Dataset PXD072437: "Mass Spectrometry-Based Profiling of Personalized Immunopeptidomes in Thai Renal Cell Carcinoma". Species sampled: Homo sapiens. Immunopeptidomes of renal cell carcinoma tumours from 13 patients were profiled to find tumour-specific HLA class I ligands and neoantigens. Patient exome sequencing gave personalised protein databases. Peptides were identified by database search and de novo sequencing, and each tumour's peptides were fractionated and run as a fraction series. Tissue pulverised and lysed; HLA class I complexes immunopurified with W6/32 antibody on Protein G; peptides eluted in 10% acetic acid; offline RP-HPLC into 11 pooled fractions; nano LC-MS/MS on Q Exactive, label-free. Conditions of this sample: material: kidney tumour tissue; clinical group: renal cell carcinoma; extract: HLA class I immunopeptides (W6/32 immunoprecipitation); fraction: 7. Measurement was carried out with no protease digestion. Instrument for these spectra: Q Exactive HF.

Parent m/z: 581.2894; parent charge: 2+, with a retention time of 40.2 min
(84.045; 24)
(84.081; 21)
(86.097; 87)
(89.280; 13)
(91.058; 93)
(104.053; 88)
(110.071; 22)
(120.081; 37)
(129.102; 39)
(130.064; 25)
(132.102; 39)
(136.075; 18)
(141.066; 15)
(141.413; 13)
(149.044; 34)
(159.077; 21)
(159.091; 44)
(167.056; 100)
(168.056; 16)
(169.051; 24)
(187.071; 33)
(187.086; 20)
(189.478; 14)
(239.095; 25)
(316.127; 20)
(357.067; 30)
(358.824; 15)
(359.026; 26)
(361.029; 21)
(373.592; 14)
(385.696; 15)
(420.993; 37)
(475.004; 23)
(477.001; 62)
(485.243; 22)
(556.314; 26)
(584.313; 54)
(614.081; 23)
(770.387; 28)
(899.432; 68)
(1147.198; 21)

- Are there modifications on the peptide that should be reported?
  Modifications to report: none.

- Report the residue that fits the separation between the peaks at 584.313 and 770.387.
  Delta = 186.074; match: tryptophan (W) (residue mass 186.079).

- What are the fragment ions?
  132.102 y1, 485.243 b4, 584.313 b5, 770.387 b6, 385.696 b6++, 899.432 b7, 556.314 a5, 84.045 immonium E-H2O, 86.097 immonium L/I, 104.053 immonium M, 159.091 immonium W

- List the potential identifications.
  REAQVWEML - 0.98

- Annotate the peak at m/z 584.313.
  That's b5 at m/z 584.313, in other words the first 5 residues (REAQV), charge 1+.

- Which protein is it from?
  Melanoma-associated antigen F1 (MAGEF1, Q9HAY2), residues 185 to 193.